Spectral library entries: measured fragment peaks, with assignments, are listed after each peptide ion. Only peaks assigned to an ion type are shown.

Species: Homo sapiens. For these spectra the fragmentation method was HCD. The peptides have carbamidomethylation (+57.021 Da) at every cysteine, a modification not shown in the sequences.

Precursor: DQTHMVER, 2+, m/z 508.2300
mass=534.270, height=1.00 = y4
mass=671.328, height=0.85 = y5
mass=772.378, height=0.60 = y6
mass=336.168, height=0.58 = y5 2+
mass=442.212, height=0.43 = y7-NH3 2+
mass=244.093, height=0.43 = b2
mass=175.118, height=0.42 = y1
mass=403.229, height=0.32 = y3
mass=386.690, height=0.31 = y6 2+
mass=110.071, height=0.13 = imm(H)
mass=482.199, height=0.12 = b4
mass=499.229, height=0.11 = parent-H2O 2+
mass=304.161, height=0.10 = y2
mass=239.114, height=0.08 = internal-TH
mass=441.717, height=0.08 = y7-H2O 2+
mass=226.083, height=0.07 = b2-H2O
Estimated probability: 90%

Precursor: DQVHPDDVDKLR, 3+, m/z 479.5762
mass=957.504, height=1.00 = y8
mass=244.093, height=0.58 = b2
mass=531.326, height=0.58 = y4
mass=110.072, height=0.50 = imm(H)
mass=416.299, height=0.40 = y3
mass=547.783, height=0.40 = y9 2+
mass=237.134, height=0.40 = internal-VH
mass=175.119, height=0.32 = y1
mass=860.447, height=0.28 = y7
mass=538.778, height=0.26 = y9-H2O 2+
mass=597.314, height=0.24 = y10 2+
mass=288.204, height=0.20 = y2
mass=745.422, height=0.16 = y6
mass=227.066, height=0.10 = b2-NH3
mass=200.140, height=0.09 = y3-NH3 2+
mass=652.835, height=0.09 = y11-NH3 2+
mass=315.701, height=0.09 = y5 2+
mass=328.116, height=0.08 = internal-PDD
mass=373.214, height=0.06 = y6 2+
mass=365.525, height=0.06 = y9 3+
mass=465.175, height=0.06 = internal-HPDD
mass=630.389, height=0.06 = y5
mass=343.162, height=0.05 = b3
mass=213.087, height=0.05 = internal-PD
mass=209.139, height=0.05 = internal-VH-CO
Estimated probability: 99%

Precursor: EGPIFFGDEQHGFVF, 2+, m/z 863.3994
mass=379.198, height=1.00 = b4-H2O
mass=1182.521, height=0.98 = y10
mass=1035.454, height=0.95 = y9
mass=526.266, height=0.77 = b5-H2O
mass=183.149, height=0.71 = internal-PI-CO
mass=1329.593, height=0.63 = y11
mass=266.113, height=0.57 = b3-H2O
mass=369.213, height=0.45 = a4
mass=1017.447, height=0.35 = y9-H2O
mass=544.277, height=0.34 = b5
mass=265.155, height=0.32 = y2
mass=120.081, height=0.27 = imm(F)
mass=1164.513, height=0.26 = y10-H2O
mass=397.209, height=0.19 = b4
mass=516.281, height=0.19 = a5
mass=673.333, height=0.18 = b6-H2O
mass=606.305, height=0.18 = y5
mass=691.348, height=0.17 = b6
mass=211.144, height=0.15 = internal-PI
mass=166.086, height=0.13 = y1
mass=284.124, height=0.13 = b3
mass=358.212, height=0.10 = internal-PIF
mass=717.331, height=0.08 = y6-NH3
Estimated probability: 99%